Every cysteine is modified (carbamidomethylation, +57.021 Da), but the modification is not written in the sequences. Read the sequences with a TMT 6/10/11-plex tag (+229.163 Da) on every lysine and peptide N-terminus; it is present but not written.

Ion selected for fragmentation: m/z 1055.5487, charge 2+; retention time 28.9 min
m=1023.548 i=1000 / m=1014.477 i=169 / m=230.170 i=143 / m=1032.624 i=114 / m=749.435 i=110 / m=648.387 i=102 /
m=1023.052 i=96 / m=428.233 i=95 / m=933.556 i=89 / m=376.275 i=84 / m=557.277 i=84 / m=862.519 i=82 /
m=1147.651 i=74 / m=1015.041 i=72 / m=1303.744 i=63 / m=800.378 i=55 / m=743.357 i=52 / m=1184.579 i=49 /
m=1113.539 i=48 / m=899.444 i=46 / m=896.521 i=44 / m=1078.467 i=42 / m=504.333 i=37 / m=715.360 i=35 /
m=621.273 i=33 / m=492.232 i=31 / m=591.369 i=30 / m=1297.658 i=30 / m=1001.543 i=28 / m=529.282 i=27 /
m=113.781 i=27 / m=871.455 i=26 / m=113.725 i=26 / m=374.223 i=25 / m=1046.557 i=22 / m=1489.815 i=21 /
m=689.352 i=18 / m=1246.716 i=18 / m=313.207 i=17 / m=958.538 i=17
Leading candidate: M[Oxidation]DEWGVDVALTGSQK
Assignment confidence: 0.99
Modified residues: oxidation on M1 | Share of listed intensity explained: 85% | Backbone bonds with an ion: 13 of 14 | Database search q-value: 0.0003 | Residues the ladder does not order: M1-D2
Peak annotations:
376.275	y1
504.333	y2
591.369	y3
648.387	y4
749.435	y5
862.519	y6
933.556	y7
1032.624	y8
1147.651	y9
1246.716	y10
1303.744	y11
1489.815	y12
492.232	b2
621.273	b3
1078.467	b7
428.233	b2-CH4SO
557.277	b3-CH4SO
743.357	b4-CH4SO
800.378	b5-CH4SO
899.444	b6-CH4SO
1014.477	b7-CH4SO
1113.539	b8-CH4SO
1184.579	b9-CH4SO
1297.658	b10-CH4SO
1023.548	p-CH4SO^2
230.170	whole tag

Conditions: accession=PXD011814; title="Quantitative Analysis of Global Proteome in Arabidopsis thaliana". The specimen is from Arabidopsis thaliana. Sample details: material: seedling. The peptides come from proteins digested with trypsin. Peptides were fragmented with HCD and the spectra were recorded on Q Exactive.